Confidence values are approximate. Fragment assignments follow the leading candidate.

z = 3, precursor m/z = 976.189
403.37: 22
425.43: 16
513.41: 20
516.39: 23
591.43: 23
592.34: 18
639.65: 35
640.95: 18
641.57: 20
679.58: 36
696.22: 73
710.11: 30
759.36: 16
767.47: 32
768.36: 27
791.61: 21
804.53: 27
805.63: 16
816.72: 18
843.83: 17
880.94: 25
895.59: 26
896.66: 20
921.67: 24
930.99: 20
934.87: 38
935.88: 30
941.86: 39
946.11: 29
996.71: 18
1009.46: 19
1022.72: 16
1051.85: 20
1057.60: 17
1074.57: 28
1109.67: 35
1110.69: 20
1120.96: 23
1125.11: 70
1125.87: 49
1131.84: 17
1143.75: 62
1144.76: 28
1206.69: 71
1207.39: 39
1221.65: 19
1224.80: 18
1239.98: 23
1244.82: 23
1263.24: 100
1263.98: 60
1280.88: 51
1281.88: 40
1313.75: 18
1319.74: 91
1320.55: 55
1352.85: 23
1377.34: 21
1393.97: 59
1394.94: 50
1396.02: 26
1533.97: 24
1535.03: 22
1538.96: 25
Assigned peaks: no assignments
Peptide call: no confident match

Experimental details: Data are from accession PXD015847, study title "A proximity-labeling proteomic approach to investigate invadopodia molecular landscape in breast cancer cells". Sample from Homo sapiens. Proteins were cut into peptides with trypsin. The instrument used was LTQ Orbitrap Velos. Low-resolution MS/MS; allow 0.5 m/z on fragment masses.